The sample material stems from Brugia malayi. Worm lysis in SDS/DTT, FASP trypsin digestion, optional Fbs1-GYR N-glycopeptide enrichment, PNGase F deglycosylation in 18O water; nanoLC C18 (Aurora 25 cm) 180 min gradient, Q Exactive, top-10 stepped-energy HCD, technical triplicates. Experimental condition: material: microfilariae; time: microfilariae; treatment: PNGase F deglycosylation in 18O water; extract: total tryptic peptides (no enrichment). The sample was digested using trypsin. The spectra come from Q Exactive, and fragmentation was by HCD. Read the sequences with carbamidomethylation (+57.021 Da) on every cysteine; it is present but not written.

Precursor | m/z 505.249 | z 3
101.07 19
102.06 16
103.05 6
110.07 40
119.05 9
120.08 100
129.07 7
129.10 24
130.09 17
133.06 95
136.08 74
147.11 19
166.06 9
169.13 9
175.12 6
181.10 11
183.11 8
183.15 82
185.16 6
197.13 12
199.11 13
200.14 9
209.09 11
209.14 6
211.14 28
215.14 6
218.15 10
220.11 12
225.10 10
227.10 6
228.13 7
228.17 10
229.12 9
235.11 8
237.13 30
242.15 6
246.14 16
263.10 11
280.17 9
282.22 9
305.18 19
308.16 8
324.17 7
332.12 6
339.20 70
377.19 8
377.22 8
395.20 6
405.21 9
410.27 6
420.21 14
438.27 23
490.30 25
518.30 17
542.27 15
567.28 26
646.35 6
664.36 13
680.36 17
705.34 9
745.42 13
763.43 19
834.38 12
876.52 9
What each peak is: 147.11: y1 +K; 218.15: y2 +A; 305.18: y3 +S; 420.21: y4 +D; 567.28: y5 +F; 680.36: y6 +L; 237.13: b2 +VH; 324.17: b3 +S; 395.20: b4 +A; 542.27: b5 +F; 705.34: b6 +Y; 834.38: b7 +E; 129.10: y1-H2O; 130.09: y1-NH3; 200.14: y2-H2O; 377.19: b4-H2O; 209.14: a2; 102.06: immonium E; 110.07: immonium H; 120.08: immonium F; 136.08: immonium Y
Likeliest peptide: VHSAFYELFDSAK (prob. 0.99)
Protein: RNA polymerase II subunit A C-terminal domain phosphatase (bma-fcp-1, A0A0H5SGE9)
Protein positions: 330-342
Species: Brugia malayi
Neutral mass: 1512.725 Da
Residues whose order the peaks leave open: V1-H2